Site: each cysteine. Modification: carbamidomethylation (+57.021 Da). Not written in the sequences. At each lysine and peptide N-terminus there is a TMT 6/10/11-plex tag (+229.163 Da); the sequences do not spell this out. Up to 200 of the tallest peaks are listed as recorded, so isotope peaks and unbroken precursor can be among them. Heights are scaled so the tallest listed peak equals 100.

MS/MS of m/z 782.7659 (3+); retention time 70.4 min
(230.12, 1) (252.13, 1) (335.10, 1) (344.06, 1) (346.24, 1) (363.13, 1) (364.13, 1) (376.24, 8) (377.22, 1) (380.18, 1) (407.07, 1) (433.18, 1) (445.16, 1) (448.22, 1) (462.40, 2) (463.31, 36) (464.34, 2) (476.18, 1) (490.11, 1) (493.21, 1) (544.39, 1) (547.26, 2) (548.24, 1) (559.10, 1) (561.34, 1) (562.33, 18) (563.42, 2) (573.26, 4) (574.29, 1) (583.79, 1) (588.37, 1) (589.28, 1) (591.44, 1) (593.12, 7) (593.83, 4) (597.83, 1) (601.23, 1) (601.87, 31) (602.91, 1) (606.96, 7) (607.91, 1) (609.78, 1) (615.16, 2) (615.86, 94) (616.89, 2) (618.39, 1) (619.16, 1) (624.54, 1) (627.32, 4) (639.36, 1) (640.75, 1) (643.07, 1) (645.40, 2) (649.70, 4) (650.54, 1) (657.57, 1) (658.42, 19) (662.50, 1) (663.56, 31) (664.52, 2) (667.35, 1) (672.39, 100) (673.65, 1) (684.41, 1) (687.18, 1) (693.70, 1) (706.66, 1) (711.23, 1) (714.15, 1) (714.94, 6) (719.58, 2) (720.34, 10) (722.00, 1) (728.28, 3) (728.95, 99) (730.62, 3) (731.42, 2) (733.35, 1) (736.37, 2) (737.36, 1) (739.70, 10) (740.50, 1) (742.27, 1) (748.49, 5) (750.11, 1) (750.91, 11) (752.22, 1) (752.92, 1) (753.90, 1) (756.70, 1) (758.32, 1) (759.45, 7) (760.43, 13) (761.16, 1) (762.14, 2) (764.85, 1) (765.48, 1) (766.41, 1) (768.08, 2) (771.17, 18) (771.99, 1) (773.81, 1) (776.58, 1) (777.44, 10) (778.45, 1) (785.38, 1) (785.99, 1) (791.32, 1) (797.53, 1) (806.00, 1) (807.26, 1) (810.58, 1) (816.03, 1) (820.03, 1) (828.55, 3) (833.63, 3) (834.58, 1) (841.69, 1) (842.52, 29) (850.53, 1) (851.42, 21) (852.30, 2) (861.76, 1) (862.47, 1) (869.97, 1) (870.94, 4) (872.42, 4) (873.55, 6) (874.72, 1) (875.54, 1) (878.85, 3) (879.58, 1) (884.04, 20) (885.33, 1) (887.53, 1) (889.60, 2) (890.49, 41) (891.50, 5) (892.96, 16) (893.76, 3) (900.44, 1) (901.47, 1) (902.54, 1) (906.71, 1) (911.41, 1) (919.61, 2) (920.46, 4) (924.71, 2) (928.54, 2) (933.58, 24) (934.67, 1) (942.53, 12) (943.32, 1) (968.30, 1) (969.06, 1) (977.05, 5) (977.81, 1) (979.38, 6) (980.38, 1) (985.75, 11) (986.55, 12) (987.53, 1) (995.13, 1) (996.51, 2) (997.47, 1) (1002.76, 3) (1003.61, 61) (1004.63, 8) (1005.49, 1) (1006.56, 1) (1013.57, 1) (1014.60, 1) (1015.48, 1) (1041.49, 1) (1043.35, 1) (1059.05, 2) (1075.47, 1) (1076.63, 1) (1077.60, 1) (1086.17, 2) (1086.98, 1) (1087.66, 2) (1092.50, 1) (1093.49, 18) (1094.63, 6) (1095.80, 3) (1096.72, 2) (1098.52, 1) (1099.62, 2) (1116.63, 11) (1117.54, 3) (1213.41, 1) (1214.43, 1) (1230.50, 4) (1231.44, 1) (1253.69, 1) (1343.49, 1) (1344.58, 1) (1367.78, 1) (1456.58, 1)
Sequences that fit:
1. GGTQYDQNHIILNTVSK (99%)
Formula: C97[13C]8H170N26[15N]2O32
Precursor mass error: +0.6 ppm
Backbone bonds with an ion: 12 of 16
Interpreted peaks: 376.24 = y1; 377.22 = y1 iso1; 463.31 = y2; 464.34 = y2 iso1; 562.33 = y3; 563.42 = y3 iso1; 573.26 = b4; 574.29 = b4 iso1; 606.96 = b9-H2O^2; 615.86 = b9^2; 627.32 = y9^2; 663.56 = y4 or b10-H2O^2; 672.39 = b10^2; 720.34 = b11-NH3^2 or b11-H2O^2; 728.95 = b11^2; 739.70 = y11-H2O^2; 748.49 = y11^2; 759.45 = y5-H2O; 760.43 = y5-NH3; 777.44 = y5; 778.45 = y5 iso1; 842.52 = b13^2; 851.42 = b6; 852.30 = b6 iso1; 872.42 = y6-H2O; 873.55 = y6-NH3; 874.72 = y6-NH3 iso1; 884.04 = b14-H2O^2; 890.49 = y6; 891.50 = y6 iso1; 892.96 = b14^2; 933.58 = b15-H2O^2; 942.53 = b15^2 or y14-H2O^2; 977.05 = b16-H2O^2; 979.38 = b7; 980.38 = b7 iso1; 985.75 = b16^2 or y7-H2O; 1003.61 = y7; 1004.63 = y7 iso1; 1093.49 = b8; 1094.63 = b8 iso1; 1116.63 = y8; 1117.54 = y8 iso1; 1230.50 = b9; 1231.44 = b9 iso1

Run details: The sample material stems from Homo sapiens. Conditions of this sample: run type: fraction series; strain: Jurkat; material: cells; health: T-cell acute lymphoblastic leukemia cell line; time: 4 hours; tmt channels: vehicle (DMSO) x3, ALV1 1 µM, ALV2 1 µM; fraction: 5. Proteolysis: trypsin. MS/MS on Orbitrap Fusion Lumos, fragmentation by CID. Fragment tolerance: 0.5 m/z.